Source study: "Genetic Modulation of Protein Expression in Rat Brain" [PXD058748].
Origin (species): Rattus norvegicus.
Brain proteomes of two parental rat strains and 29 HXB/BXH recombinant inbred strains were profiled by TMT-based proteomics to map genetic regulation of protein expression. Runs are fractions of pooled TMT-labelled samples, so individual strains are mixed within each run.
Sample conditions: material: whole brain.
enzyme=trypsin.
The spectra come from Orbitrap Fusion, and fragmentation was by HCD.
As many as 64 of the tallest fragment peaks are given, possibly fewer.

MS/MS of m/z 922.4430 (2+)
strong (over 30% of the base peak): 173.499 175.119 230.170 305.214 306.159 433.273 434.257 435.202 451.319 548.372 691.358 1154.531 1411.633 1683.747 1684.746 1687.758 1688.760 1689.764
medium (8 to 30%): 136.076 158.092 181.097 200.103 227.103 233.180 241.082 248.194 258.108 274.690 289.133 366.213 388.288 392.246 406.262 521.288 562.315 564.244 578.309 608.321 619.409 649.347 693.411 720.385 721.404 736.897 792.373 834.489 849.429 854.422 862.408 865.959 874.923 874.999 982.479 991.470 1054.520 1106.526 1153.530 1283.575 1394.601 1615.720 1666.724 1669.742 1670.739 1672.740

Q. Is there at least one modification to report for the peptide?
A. Yes, as follows: a TMTpro tag on the N-terminus.

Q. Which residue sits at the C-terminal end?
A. Arginine, i.e. R.

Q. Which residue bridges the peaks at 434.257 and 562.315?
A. It works out to 128.058, which fits glutamine (Q) (residue mass 128.059).

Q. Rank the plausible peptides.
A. [TMTpro]-EQEYQAQVEEMR
Probability correct: 99%

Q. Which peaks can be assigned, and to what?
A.
  175.12 y1
  306.16 y2
  435.20 y3
  564.24 y4
  862.41 y7
  1153.53 y9
  434.26 b1
  562.32 b2
  691.36 b3
  854.42 b4
  982.48 b5
  158.09 y1-NH3
  289.13 y2-NH3
  406.26 a1
  136.08 immonium Y
  305.21 tag ion
  1154.53 y9 M+1

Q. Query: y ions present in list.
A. y1, y2, y3, y4, y7 and y9.

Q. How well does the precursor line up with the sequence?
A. The expected m/z is 922.4444, making the error -1.5 ppm.